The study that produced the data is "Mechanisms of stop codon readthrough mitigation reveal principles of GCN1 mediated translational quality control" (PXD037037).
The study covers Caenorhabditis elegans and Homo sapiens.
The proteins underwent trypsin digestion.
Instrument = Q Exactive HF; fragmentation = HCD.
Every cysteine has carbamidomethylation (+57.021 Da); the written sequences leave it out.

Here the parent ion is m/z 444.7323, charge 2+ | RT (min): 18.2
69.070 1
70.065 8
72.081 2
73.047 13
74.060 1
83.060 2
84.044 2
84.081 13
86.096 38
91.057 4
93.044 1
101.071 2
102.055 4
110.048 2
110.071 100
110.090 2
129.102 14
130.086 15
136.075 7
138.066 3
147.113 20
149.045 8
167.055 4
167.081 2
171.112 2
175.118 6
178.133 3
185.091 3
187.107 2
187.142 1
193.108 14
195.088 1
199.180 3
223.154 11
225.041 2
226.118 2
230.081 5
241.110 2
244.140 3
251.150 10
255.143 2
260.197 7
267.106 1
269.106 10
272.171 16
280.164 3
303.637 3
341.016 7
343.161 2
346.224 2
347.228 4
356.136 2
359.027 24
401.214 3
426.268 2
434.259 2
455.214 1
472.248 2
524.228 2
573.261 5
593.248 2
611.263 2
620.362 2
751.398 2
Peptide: HMSVSSIK
Confidence: near certain
Molecular formula: C37H65N11O12S
Calculated mass: 887.4535 Da
Precursor mass error: -3.9 ppm
Intensity explained: 54%
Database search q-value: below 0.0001
Source protein: Replication protein A 32 kDa subunit (RPA2, P15927)
Location: 236-243
Neutral mass: 887.450 Da
Order not fixed by the main ion series: none
Assignments:
69.070 1 none
70.065 8 none
72.081 2 imm V
73.047 13 none
74.060 1 none
83.060 2 none
84.044 2 none
84.081 13 imm K-NH3
86.096 38 imm L/I
91.057 4 none
93.044 1 none
101.071 2 none
102.055 4 none
110.048 2 none
110.071 100 imm H
110.090 2 none
129.102 14 y1-H2O
130.086 15 y1-NH3
136.075 7 none
138.066 3 none
147.113 20 y1
149.045 8 none
167.055 4 none
167.081 2 none
171.112 2 none
175.118 6 none
178.133 3 none
185.091 3 none
187.107 2 internal SV
187.142 1 none
193.108 14 none
195.088 1 none
199.180 3 none
223.154 11 none
225.041 2 none
226.118 2 none
230.081 5 none
241.110 2 a2
244.140 3 none
251.150 10 none
255.143 2 none
260.197 7 y2
267.106 1 none
269.106 10 b2
272.171 16 none
280.164 3 none
303.637 3 none
341.016 7 none
343.161 2 none
346.224 2 none
347.228 4 y3
356.136 2 b3
359.027 24 none
401.214 3 none
426.268 2 none
434.259 2 y4
455.214 1 none
472.248 2 none
524.228 2 b5-H2O
573.261 5 none
593.248 2 none
611.263 2 b6-H2O
620.362 2 y6
751.398 2 y7